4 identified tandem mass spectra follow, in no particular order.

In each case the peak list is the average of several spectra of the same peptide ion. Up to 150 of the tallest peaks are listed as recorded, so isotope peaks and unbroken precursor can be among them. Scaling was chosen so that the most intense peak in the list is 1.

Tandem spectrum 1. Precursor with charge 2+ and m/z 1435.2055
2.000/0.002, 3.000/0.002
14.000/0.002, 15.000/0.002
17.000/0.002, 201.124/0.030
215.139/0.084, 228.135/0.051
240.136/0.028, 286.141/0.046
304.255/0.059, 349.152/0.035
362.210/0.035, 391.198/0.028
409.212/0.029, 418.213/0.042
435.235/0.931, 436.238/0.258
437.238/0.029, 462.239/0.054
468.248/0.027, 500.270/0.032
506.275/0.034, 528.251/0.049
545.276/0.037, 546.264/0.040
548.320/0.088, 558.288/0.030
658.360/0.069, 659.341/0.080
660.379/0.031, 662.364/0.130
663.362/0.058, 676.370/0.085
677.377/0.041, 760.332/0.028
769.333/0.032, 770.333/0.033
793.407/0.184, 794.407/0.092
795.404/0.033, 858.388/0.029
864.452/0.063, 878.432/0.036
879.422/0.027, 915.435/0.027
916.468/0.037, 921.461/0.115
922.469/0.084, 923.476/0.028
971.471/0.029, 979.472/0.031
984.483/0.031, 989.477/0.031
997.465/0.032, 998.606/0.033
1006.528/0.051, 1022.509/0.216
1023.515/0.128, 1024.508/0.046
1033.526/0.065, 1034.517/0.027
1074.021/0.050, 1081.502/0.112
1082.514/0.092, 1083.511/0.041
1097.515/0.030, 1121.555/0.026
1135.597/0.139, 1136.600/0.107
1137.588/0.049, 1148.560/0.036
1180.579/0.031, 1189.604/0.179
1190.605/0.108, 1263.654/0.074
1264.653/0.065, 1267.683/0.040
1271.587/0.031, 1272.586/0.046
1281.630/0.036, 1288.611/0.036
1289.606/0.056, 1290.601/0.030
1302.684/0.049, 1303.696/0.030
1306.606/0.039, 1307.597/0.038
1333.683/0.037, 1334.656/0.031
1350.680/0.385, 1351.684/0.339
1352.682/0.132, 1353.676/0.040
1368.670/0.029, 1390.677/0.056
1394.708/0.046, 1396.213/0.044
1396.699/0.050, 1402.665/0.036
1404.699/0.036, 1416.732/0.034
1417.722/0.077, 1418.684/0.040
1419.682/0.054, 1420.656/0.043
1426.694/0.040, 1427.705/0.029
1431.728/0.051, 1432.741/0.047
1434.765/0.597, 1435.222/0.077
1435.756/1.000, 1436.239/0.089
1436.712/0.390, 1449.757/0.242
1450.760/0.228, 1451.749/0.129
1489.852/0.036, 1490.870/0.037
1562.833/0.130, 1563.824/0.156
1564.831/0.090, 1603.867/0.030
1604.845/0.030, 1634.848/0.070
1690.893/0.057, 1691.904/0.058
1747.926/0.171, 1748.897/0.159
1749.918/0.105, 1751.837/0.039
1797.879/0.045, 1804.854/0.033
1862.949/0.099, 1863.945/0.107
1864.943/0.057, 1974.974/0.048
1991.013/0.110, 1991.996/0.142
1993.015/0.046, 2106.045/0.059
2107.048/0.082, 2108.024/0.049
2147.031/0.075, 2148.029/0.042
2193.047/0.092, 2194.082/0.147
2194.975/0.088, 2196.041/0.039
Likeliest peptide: TLFSNLSDQ[Deamidated]DGGAIVSQLTQMNIPYR [0.99]
Monoisotopic mass: 2868.3964 Da
Species: Escherichia coli
Assignments: 435.235 is y3 +PYR | 548.320 is y4 +I | 662.364 is y5 +N | 793.407 is y6 +M | 921.461 is y7 +Q | 1022.509 is y8 +T | 1135.597 is y9 +L | 1263.654 is y10 +Q | 1350.680 is y11 +S | 1449.757 is y12 +V | 1562.833 is y13 +I | 1690.893 is y15 +GA | 1747.926 is y16 +G | 1862.949 is y17 +D | 2194.082 is y20 +SDQ[Deamidated] | 1097.515 is y20++ | 215.139 is b2 +TL | 362.210 is b3 +F | 676.370 is b6 +SNL | 878.432 is b8 +SD | 1420.656 is b14 | 418.213 is y3-NH3 | 1333.683 is y11-NH3 | 1431.728 is y12-H2O | 1974.974 is y18-NH3 | 545.276 is b5-H2O | 546.264 is b5-NH3 | 658.360 is b6-H2O | 659.341 is b6-NH3 | 989.477 is b9-H2O | 1402.665 is b14-H2O | 1426.694 is p-NH3++ | 1435.222 is p++ | 201.124 is LS internal | 228.135 is NL internal | 349.152 is FSN internal | 462.239 is LFSN internal | 436.238 is y3 isotope | 437.238 is y3 2nd isotope | 663.362 is y5 isotope | 677.377 is b6 isotope | 794.407 is y6 isotope | 795.404 is y6 2nd isotope | 879.422 is b8 isotope | 922.469 is y7 isotope | 923.476 is y7 2nd isotope | 1023.515 is y8 isotope | 1024.508 is y8 2nd isotope | 1136.600 is y9 isotope | 1137.588 is y9 2nd isotope | 1264.653 is y10 isotope | 1351.684 is y11 isotope | 1352.682 is y11 2nd isotope | 1353.676 is y11 3rd isotope | 1432.741 is y12-H2O isotope | 1450.760 is y12 isotope | 1451.749 is y12 2nd isotope | 1563.824 is y13 isotope | 1564.831 is y13 2nd isotope | 1691.904 is y15 isotope | 1863.945 is y17 isotope | 1864.943 is y17 2nd isotope

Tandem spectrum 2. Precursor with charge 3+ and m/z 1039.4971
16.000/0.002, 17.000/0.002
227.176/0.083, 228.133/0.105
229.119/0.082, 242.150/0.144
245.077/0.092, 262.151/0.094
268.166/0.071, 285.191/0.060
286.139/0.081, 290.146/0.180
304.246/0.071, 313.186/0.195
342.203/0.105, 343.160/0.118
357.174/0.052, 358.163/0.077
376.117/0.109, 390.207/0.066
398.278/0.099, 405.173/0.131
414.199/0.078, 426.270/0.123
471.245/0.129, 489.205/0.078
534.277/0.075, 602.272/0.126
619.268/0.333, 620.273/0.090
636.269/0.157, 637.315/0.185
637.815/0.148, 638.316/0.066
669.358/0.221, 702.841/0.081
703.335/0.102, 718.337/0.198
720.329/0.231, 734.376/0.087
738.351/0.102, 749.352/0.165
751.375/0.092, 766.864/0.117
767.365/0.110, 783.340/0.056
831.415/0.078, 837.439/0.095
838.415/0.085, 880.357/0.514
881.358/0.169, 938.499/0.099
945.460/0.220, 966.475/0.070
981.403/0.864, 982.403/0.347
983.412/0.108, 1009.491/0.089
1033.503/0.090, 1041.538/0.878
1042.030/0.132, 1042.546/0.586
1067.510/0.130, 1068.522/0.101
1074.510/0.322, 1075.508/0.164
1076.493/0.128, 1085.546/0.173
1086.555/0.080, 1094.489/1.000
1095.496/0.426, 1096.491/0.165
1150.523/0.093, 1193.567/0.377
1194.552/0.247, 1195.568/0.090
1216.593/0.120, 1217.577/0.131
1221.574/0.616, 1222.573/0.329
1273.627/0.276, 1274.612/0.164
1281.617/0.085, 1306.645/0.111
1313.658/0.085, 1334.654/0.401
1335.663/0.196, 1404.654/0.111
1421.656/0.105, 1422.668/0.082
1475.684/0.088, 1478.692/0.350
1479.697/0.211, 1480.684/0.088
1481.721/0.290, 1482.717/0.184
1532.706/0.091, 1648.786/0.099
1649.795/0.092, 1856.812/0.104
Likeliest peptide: EFDGELAQKIIDEM[Oxidation]FLFENLVDVDDR [0.90]
Monoisotopic mass: 3115.4696 Da
Species: Escherichia coli
Assignments: 290.146 is y2 +DR | 405.173 is y3 +D | 619.268 is y5 +DV | 718.337 is y6 +V | 831.415 is y7 +L | 945.460 is y8 +N | 1074.510 is y9 +E | 1221.574 is y10 +F | 1334.654 is y11 +L | 1481.721 is y12 +F | 1033.503 is p-H2O+++ | 313.186 is LAQ internal | 342.203 is IID internal | 357.174 is ENL internal | 358.163 is IDE internal | 390.207 is LFE internal | 471.245 is IIDE internal | 620.273 is y5 isotope | 1075.508 is y9 isotope | 1222.573 is y10 isotope | 1335.663 is y11 isotope | 1482.717 is y12 isotope

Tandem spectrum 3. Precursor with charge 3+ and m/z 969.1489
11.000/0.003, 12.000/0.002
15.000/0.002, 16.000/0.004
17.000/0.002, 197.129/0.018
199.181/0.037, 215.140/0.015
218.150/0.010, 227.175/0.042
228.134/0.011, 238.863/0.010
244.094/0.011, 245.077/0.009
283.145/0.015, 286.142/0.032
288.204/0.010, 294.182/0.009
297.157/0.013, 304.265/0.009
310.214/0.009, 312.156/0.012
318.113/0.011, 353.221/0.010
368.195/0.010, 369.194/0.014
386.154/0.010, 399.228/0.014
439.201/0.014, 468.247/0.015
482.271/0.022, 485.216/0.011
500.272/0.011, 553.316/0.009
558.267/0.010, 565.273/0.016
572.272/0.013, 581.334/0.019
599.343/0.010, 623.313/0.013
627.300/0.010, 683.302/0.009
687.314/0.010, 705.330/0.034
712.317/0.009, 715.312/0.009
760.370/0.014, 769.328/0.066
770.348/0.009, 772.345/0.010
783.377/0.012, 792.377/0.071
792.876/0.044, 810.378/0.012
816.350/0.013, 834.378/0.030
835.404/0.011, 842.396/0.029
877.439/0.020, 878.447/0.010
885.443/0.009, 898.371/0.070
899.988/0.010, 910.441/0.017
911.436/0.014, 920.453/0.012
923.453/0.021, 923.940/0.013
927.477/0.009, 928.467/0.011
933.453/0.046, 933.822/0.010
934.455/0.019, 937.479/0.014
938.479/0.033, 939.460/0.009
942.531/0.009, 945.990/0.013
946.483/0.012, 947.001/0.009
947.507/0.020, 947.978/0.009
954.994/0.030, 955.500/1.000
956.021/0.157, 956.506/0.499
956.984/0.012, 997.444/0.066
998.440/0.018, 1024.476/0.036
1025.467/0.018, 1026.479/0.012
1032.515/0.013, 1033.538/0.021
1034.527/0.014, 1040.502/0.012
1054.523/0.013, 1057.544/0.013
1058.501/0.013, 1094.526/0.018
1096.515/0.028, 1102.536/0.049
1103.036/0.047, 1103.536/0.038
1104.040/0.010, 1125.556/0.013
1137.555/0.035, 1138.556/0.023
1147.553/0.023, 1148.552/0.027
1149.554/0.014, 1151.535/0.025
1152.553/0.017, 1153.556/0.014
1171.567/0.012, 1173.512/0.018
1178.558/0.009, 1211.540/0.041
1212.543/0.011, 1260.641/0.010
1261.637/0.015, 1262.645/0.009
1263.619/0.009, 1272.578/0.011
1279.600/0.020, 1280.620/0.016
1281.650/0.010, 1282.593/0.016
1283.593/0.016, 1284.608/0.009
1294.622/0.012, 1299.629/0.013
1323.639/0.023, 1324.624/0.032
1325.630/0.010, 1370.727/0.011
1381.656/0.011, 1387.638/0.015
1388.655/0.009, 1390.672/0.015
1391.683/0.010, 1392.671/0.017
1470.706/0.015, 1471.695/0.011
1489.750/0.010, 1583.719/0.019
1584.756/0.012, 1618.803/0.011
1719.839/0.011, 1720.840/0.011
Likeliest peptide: ILLSSM[Carbamidomethyl]PGC[Carbamidomethyl]AVTEVEIDGVLHEYSTK [0.85]
Monoisotopic mass: 2904.4249 Da
Species: Escherichia coli
Assignments: 627.300 is y5 | 877.439 is y7 +LH | 1033.538 is y9 +GV | 1148.552 is y10 +D | 1261.637 is y11 +I | 1390.672 is y12 +E | 1489.750 is y13 +V | 1618.803 is y14 +E | 1719.839 is y15 +T | 1025.467 is y18++ +C[Carbamidomethyl]AV | 1102.536 is y20++ +PG | 227.175 is b2 +IL | 687.314 is y12-NH3++ | 1387.638 is y25-H2O++ | 199.181 is a2 | 878.447 is y7 isotope | 1034.527 is y9 isotope | 1103.036 is y20++ isotope | 1103.536 is y20++ 2nd isotope | 1104.040 is y20++ 3rd isotope | 1149.554 is y10 isotope | 1262.645 is y11 isotope | 1391.683 is y12 isotope | 1720.840 is y15 isotope

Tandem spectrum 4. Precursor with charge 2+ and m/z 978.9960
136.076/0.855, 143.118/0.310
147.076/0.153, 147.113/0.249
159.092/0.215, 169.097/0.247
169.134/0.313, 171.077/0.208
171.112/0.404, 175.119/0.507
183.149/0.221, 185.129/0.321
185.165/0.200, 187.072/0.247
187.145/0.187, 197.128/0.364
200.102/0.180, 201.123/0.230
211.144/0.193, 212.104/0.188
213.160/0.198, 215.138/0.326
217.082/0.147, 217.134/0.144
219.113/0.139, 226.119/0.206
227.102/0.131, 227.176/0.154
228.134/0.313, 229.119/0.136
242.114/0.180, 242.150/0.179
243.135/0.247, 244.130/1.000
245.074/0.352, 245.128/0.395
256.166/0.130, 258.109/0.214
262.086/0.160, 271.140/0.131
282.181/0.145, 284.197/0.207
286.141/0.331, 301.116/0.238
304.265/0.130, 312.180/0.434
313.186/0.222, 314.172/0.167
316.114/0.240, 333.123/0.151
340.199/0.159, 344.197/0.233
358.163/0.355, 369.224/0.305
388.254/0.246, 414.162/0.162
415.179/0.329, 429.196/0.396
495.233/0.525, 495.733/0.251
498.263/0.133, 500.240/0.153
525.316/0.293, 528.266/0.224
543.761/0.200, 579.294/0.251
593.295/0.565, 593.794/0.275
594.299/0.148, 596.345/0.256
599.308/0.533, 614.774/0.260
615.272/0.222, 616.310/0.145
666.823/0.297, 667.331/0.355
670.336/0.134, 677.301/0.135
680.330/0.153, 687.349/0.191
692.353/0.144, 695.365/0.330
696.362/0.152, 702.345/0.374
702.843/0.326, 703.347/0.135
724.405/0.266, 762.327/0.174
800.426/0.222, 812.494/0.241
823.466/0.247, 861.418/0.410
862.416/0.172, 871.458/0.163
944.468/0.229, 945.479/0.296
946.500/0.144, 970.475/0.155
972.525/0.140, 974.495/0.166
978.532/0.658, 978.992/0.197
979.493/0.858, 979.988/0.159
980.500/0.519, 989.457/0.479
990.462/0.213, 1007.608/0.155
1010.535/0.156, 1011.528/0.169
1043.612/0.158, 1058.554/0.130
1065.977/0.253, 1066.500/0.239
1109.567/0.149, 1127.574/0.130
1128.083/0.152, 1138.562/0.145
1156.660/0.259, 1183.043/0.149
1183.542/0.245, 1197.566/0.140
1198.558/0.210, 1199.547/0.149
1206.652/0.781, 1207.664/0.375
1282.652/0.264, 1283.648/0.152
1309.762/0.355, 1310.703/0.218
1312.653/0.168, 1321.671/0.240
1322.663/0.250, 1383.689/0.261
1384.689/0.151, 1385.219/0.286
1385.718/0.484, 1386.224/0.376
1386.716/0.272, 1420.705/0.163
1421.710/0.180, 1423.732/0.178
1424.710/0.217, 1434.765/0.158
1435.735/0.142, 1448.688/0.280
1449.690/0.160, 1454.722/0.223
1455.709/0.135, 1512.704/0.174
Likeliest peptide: [Acetyl]-FEALATC[Carbamidomethyl]DALVQAHGALK [0.90]
Monoisotopic mass: 1955.9775 Da
Species: Escherichia coli
Assignments: 147.113 is y1 +K | 388.254 is y4 +GAL | 525.316 is y5 +H | 596.345 is y6 +A | 724.405 is y7 +Q | 823.466 is y8 +V | 1007.608 is y10 +AL | 1282.652 is y12 +C[Carbamidomethyl]D | 1383.689 is y13 +T | 692.353 is y13++ | 1454.722 is y14 +A | 301.116 is b2-H2O | 970.475 is p-NH3++ | 978.992 is p++ | 1283.648 is y12 isotope | 1384.689 is y13 isotope | 1455.709 is y14 isotope

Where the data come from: The biological source of the sample is Escherichia coli. Spectra were acquired by HCD fragmentation.